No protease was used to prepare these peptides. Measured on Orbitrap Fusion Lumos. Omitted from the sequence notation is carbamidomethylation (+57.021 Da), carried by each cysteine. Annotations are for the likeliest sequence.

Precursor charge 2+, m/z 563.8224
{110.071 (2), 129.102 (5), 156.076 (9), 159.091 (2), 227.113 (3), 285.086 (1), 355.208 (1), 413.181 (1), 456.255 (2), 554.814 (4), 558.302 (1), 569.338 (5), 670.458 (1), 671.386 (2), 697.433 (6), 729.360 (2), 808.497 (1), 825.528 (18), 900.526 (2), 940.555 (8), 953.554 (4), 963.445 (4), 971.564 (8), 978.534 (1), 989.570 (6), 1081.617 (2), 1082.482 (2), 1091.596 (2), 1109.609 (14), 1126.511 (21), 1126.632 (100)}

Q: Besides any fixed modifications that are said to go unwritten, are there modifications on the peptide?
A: Negative.

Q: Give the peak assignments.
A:
156.076 y(1)
227.113 y(2)
355.208 y(3)
456.255 y(4)
569.338 y(5)
697.433 y(6)
825.528 y(7)
940.555 y(8)
558.302 b(4)
671.386 b(5)
900.526 b(7)
971.564 b(8)
808.497 y(7)-NH3
413.181 b(3)-NH3
953.554 b(8)-H2O
554.814 precursor-H2O++
1126.632 precursor
110.071 imm(H)
159.091 imm(W)

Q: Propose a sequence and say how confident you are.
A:
1) WDKKLTKAH (very high, 99%)

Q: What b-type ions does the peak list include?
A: b4, b5, b7 and b8.